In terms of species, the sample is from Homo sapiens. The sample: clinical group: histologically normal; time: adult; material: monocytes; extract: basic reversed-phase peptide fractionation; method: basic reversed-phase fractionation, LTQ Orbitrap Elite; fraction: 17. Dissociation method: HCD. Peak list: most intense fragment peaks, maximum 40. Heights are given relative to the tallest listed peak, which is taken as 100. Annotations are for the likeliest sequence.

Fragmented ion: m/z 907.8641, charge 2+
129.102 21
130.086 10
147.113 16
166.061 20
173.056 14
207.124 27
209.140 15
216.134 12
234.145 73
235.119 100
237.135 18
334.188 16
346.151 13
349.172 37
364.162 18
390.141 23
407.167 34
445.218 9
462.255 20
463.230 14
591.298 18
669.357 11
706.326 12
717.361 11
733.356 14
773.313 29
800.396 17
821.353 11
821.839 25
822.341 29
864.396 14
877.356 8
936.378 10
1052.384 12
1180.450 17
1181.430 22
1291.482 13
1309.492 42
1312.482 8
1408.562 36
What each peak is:
129.10 y1-H2O+
130.09 y1-NH3+
147.11 y1+
173.06 b1+
207.12 PH-CO internal
209.14 HV-CO internal
216.13 y2-H2O+
234.15 y2+
235.12 PH internal
237.14 HV internal
334.19 PHV internal
349.17 y3+
407.17 b3+
462.26 y4+
463.23 PHVE internal
591.30 y5+
706.33 y6+
773.31 y13++
821.35 y7+
821.84 y14++
822.34 y14++ M+1
936.38 y8+
1180.45 y10+
1291.48 y11-H2O+
1309.49 y11+
1408.56 y12+
Rank 1: (+43.01)-EPHVEEDDDDELDSK
Est. probability: 99%
PTMs: carbamylation on the N-terminus
Formula: C72H107N19O36
Mass error: +0.6 ppm
Share of listed intensity explained: 77%
Bond coverage: 13 of 14
Taxon: Homo sapiens
Residues the ladder does not order: E6-D7